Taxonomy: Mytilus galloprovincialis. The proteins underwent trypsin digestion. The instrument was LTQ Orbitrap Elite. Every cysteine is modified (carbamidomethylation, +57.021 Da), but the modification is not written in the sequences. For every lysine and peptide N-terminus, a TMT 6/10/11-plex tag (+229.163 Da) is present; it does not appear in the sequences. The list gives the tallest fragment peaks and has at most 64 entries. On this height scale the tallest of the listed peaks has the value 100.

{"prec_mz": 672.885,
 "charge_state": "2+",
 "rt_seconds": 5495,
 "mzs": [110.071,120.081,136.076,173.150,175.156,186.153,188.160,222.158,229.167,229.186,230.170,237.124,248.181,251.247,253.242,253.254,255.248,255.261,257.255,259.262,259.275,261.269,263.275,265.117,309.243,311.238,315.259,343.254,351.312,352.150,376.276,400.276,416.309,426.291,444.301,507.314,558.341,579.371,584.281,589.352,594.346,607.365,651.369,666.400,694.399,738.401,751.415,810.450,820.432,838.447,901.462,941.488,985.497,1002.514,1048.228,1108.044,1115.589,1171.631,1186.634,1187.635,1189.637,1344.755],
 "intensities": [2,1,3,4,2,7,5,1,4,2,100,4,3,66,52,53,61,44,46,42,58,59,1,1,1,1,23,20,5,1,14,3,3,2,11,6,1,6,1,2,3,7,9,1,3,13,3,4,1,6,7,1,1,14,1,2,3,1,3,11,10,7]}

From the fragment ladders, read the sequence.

The precursor, m/z 672.885 with charge state 2+, has neutral mass 1343.755 Da.

y ions: C-terminus first, starting mass water plus a proton (19.018):
y1 376.276: +357.258 = K(+229.16)
y2 507.314: +131.038 = M
y3 594.346: +87.032 = S
y4 651.369: +57.023 = G
y5 738.401: +87.032 = S
y6 901.462: +163.061 = Y
y7 1002.514: +101.052 = T
MH+ - last y ion: 342.25 = L/I with the terminal +229.16

b ladder from the N-terminus, baseline proton = 1.007:
b1 343.254: +342.247 = L/I with the terminal +229.16
b2 444.301: +101.047 = T
b3 607.365: +163.064 = Y
b4 694.399: +87.034 = S
b5 751.415: +57.016 = G
b6 838.447: +87.032 = S
Step from the final b ion to the whole peptide (MH+ - H2O): 488.31 = tentatively K(+229.16) + M, order unknown

For the matched peptide, ITYSGSMK, the calculated mass is 1343.752 Da. These steps cannot tell L from I.

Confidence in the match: 99%
Ion assignments:
m/z 230.170: tag ion
m/z 315.259: a1
m/z 343.254: b1
m/z 376.276: y1
m/z 1002.514: y7
m/z 738.401: y5
m/z 444.301: b2
m/z 651.369: y4
m/z 1344.755: p
m/z 901.462: y6
m/z 607.365: b3
m/z 838.447: b6
m/z 507.314: y2
m/z 579.371: a3
m/z 810.450: a6
m/z 594.346: y3
m/z 694.399: b4
m/z 416.309: a2
m/z 751.415: b5
m/z 136.076: immonium Y
m/z 589.352: b3-H2O
m/z 426.291: b2-H2O
m/z 666.400: a4
m/z 985.497: y7-NH3
m/z 820.432: b6-H2O